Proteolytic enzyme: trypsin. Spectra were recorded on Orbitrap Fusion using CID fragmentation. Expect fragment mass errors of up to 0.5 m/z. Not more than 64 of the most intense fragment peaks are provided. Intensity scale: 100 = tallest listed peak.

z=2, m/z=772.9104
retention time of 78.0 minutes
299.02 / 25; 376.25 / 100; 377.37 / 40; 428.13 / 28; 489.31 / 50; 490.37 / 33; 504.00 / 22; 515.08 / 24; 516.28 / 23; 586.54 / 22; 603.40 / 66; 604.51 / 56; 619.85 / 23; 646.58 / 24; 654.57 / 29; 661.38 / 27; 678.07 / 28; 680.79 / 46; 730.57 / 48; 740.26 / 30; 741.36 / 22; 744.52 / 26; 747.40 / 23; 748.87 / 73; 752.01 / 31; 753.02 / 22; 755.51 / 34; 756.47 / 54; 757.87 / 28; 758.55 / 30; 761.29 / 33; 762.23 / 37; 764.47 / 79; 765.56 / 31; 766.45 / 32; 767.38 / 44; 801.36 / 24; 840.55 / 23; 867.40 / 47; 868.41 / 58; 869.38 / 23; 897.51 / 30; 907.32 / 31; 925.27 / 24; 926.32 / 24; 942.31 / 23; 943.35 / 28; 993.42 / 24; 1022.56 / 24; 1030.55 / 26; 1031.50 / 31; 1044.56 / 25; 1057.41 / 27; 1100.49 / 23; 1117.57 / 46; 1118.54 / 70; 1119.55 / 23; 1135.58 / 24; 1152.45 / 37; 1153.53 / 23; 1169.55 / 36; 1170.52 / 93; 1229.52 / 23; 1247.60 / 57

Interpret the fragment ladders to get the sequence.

Taking the precursor at m/z 772.9104 with its charge of 2+, we get a neutral mass of 1543.806 Da.

y series, C-terminal end first, starting from the mass of water plus a proton (19.018):
y1 376.25: +357.23 = K(+229.16)
y2 489.31: +113.06 = L/I
y3 603.40: +114.09 = N
y4 766.45: +163.05 = Y
y5 867.40: +100.95 = T
y6 1030.55: +163.15 = Y
y7 1117.57: +87.02 = S
Delta mass, final y ion to intact peptide (MH+): 427.24 = residues not identified by this step

Series: b; read from: N-terminus; start: a proton (1.007):
b ion 299.02: +298.01 = residues not identified by this step
b ion 428.13: +129.11 = E
b ion 515.08: +86.95 = S
b ion 942.31: +427.23 = residues not identified by this step
b ion 1169.55: +227.24 = a gap that could be A + R, or L/I + N, or Q + V
Subtracting water and the last b ion from MH+: 357.25 = K(+229.16)

Result: <298.01>ESYTYNLK[TMT6plex], incomplete where a mass is shown. Mass does not tell L from I, so L stands for either.

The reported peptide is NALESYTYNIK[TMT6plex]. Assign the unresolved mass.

Gap 298.01 -> NAL (298.164)
The peptide's calculated mass is 1543.809 Da.

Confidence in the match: 0.99
Fragment ions: 376.25 y1, 603.40 y3, 489.31 y2, 867.40 y5, 1117.57 y7, 1169.55 b10, 761.29 b7-H2O, 766.45 y4, 428.13 b4, 1030.55 y6, 299.02 b3, 515.08 b5, 942.31 b8